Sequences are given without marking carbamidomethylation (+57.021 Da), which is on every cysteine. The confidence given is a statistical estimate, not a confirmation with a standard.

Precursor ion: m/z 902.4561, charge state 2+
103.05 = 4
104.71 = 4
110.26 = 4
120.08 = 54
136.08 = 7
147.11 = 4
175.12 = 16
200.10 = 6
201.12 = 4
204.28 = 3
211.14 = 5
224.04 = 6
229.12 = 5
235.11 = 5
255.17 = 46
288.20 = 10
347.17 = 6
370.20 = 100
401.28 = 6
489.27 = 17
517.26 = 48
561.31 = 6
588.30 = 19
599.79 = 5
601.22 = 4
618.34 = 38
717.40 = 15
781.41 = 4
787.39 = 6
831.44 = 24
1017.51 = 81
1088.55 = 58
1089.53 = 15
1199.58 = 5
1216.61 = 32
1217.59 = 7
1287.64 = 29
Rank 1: [Formyl]-LLDFAQAGENVGCLLR
Estimated probability: 90%
Modifications: formylation on the N-terminus | Elemental formula: C78H126N22O25S | Calculated monoisotopic mass: 1802.8985 Da | Mass error: -0.5 ppm | Bond coverage: 13 of 15 | Species: Dictyostelium discoideum | Precursor neutral mass: 1802.898 Da
Annotation:
103.05 = 4 unknown
104.71 = 4 unknown
110.26 = 4 unknown
120.08 = 54 Imm-F
136.08 = 7 unknown
147.11 = 4 unknown
175.12 = 16 y1
200.10 = 6 int AQ
201.12 = 4 int LD-28
204.28 = 3 unknown
211.14 = 5 unknown
224.04 = 6 unknown
229.12 = 5 int LD
235.11 = 5 unknown
255.17 = 46 b2
288.20 = 10 y2
347.17 = 6 int FAQ
370.20 = 100 b3
401.28 = 6 y3
489.27 = 17 a4
517.26 = 48 b4
561.31 = 6 y4
588.30 = 19 b5
599.79 = 5 y11-18^2+
601.22 = 4 unknown
618.34 = 38 y5
717.40 = 15 y6
781.41 = 4 unknown
787.39 = 6 b7
831.44 = 24 y7
1017.51 = 81 y9
1088.55 = 58 y10
1089.53 = 15 unknown
1199.58 = 5 y11-17
1216.61 = 32 y11
1217.59 = 7 unknown
1287.64 = 29 y12

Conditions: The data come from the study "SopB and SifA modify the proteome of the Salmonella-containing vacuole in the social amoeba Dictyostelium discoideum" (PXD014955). The study's record names Dictyostelium discoideum and Salmonella enterica subsp. enterica serovar Typhimurium str. 14028S. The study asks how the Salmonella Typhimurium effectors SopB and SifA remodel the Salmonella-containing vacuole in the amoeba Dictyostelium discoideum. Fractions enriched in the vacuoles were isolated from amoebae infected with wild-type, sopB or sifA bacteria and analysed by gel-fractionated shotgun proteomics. Protease used: trypsin. Acquisition: HCD on Q Exactive.